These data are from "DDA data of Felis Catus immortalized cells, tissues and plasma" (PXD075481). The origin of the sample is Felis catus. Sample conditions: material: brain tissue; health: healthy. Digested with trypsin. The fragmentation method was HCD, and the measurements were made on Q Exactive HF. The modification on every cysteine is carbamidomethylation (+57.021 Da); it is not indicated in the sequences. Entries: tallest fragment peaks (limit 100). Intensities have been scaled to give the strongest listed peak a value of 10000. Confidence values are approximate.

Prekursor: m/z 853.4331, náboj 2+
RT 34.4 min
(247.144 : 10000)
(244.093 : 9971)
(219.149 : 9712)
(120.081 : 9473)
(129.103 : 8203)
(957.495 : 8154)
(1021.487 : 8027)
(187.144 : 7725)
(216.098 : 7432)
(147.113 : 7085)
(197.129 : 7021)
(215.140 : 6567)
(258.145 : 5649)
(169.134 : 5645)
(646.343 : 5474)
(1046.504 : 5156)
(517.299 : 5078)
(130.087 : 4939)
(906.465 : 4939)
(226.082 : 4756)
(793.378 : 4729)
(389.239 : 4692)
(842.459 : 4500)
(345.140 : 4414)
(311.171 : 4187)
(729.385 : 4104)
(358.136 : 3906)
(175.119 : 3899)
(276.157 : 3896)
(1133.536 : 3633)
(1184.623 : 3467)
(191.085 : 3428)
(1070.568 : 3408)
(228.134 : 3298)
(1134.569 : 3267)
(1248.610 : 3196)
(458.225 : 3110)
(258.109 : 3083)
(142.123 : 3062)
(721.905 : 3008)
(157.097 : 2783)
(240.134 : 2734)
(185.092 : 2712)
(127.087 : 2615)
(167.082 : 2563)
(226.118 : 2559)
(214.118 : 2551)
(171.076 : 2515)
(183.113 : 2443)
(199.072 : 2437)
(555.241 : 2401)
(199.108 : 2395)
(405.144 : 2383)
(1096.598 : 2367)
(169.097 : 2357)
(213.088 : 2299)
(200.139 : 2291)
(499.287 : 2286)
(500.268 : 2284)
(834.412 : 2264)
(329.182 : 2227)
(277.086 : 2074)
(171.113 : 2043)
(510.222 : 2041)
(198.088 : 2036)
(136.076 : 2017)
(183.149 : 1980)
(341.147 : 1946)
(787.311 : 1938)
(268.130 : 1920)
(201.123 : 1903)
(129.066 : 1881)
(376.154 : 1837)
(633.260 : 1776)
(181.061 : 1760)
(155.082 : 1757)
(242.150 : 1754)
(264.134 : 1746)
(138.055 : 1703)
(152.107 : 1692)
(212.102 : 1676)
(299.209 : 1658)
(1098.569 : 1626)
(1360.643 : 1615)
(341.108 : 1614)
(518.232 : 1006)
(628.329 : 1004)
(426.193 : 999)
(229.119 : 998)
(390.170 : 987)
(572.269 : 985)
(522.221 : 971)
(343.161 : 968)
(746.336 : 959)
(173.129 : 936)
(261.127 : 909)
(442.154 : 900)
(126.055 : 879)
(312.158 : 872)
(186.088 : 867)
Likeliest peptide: LTNENLDLM(ox)EQLEK
Confidence: 99%
Molecular formula: C71H120N18O28S; Share of listed intensity explained: 45%; Bonds covered: 12 of 13; Taxon: Felis catus; Observed mass: 1704.852 Da
What each peak is: 129.103 y1-H2O | 957.495 y8-CH4SO | 1021.487 y8 | 187.144 a2 | 147.113 y1 | 197.129 b2-H2O | 215.140 b2 | 258.145 y2-H2O | 646.343 y5 | 517.299 y4 | 130.087 y1-NH3 | 906.465 y7 | 793.378 y6 | 389.239 y3 | 842.459 y7-CH4SO | 345.140 internal TNE | 311.171 b3-H2O | 358.136 internal NEN | 276.157 y2 | 1184.623 y10-CH4SO | 1070.568 y9-CH4SO | 1134.569 y9 | 1248.610 y10 | 458.225 b4 | 555.241 b5-NH3 | 405.144 internal M(ox)EQ | 499.287 y4-H2O | 500.268 y4-NH3 | 329.182 b3 | 376.154 internal DLM(ox) | 1360.643 y11-NH3 | 518.232 internal LM(ox)EQ | 628.329 y5-H2O | 390.170 internal LM(ox)E | 572.269 b5 | 343.161 internal NLD | 312.158 b3-NH3